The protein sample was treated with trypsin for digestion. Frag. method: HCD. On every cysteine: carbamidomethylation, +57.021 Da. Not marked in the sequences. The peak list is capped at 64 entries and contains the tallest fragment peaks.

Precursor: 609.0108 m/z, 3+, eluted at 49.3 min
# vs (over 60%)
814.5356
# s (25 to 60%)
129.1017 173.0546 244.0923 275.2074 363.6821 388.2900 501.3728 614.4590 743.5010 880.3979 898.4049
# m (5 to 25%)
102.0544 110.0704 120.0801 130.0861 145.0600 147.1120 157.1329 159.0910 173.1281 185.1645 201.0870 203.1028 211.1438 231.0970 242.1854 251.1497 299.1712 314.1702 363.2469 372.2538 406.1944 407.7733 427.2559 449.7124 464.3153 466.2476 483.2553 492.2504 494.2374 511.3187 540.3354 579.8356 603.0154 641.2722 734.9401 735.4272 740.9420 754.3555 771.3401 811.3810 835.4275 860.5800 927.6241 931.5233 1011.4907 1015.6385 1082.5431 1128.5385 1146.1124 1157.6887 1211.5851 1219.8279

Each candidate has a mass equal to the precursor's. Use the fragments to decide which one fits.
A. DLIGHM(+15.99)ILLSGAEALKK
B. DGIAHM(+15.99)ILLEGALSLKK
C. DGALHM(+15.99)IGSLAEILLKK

DGALHM(+15.99)IGSLAEILLKK (C).

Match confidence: almost certain, 99%
Fragment matches: 102.0544 [Imm-E] | 110.0704 [Imm-H] | 129.1017 [y1-H2O] | 130.0861 [y1-NH3] | 145.0600 [a2] | 147.1120 [y1] | 173.0546 [b2] | 201.0870 [internal AE] | 242.1854 [internal LK] | 244.0923 [b3] | 251.1497 [internal LH] | 275.2074 [y2] | 314.1702 [internal LAE] | 363.2469 [y6-H2O++] | 372.2538 [y6++] | 388.2900 [y3] | 406.1944 [b8++] | 407.7733 [y7++] | 427.2559 [internal LAEI] | 449.7124 [b9++] | 464.3153 [y8++] | 494.2374 [b5] | 501.3728 [y4] | 603.0154 [precursor-H2O+++] | 614.4590 [y5] | 641.2722 [b6] | 734.9401 [y13++] | 743.5010 [y6] | 754.3555 [b7] | 811.3810 [b8] | 814.5356 [y7] | 880.3979 [b9-H2O] | 898.4049 [b9] | 927.6241 [y8] | 1011.4907 [b10] | 1082.5431 [b11] | 1211.5851 [b12]